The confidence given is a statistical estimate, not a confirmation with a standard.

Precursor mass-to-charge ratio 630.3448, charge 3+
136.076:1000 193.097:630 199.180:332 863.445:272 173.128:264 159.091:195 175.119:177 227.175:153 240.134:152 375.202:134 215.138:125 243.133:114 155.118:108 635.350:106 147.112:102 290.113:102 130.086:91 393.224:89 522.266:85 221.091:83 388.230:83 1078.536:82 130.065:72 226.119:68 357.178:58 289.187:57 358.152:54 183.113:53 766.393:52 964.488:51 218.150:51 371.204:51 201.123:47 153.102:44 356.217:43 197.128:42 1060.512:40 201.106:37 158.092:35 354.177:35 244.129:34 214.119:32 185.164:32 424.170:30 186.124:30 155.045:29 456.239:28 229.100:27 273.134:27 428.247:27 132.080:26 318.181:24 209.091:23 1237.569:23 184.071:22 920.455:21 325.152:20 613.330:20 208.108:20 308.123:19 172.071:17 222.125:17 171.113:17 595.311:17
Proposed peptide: LLEIVDKNTPMLEAFR, 0.99
Elemental formula: C85H141N21O25S | Precursor error: -0.1 ppm | Bonds covered: 10 of 15 | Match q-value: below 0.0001 | Protein's organism: Priestia megaterium
Peak labels: 199.18 a2 | 863.45 y7 | 175.12 y1 | 227.18 b2 | 635.35 y5 | 393.22 y3 | 522.27 y4 | 1078.54 y9 | 766.39 y6 | 964.49 y8 | 356.22 b3 | 1060.51 y9-18 | 158.09 y1-17 | 318.18 y5(2+) | 595.31 y10-17(2+)

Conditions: Sample from Priestia megaterium NBRC 15308 = ATCC 14581. The sample: strain: NBRC 15308 (ATCC 14581). The proteins were cleaved with trypsin. The instrument used was Q Exactive.